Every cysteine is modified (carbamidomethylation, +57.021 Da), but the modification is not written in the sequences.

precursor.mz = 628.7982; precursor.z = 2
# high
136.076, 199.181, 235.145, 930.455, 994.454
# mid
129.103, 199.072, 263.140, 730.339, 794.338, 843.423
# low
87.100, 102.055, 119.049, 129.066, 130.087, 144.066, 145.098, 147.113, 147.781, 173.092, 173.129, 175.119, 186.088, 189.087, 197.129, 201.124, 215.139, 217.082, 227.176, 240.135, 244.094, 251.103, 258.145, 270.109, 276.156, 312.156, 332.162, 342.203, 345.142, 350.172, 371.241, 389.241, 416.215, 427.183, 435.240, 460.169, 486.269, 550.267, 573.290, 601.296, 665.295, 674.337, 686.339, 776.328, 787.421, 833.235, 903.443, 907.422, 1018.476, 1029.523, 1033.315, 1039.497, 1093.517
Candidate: YVSLEDDLM[Oxidation]R (high, 99%)
Theoretical neutral mass: 1255.5755 Da
Bonds covered: 8 of 9
Measured neutral mass: 1255.582 Da
Annotation:
  102.06 imm. E
  136.08 imm. Y
  173.13 int SL-CO
  175.12 y1
  201.12 int SL
  235.15 a2
  263.14 b2
  332.16 b3-H2O
  350.17 b3
  371.24 y3-CH4SO
  435.24 y3
  486.27 y4-CH4SO
  550.27 y4
  601.30 y5-CH4SO
  665.30 y5
  730.34 y6-CH4SO
  776.33 y6-H2O
  794.34 y6
  843.42 y7-CH4SO
  907.42 y7
  930.46 y8-CH4SO
  994.45 y8
  1018.48 b9-CH4SO
  1029.52 y9-CH4SO
  1093.52 y9

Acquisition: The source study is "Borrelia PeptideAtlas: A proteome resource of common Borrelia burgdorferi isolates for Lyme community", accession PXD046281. The material is from Borreliella burgdorferi. Conditions of this sample: run type: fraction series; strain: B31-5A4; extract: total proteome, high pH reversed-phase fractionation; fraction: fraction 10.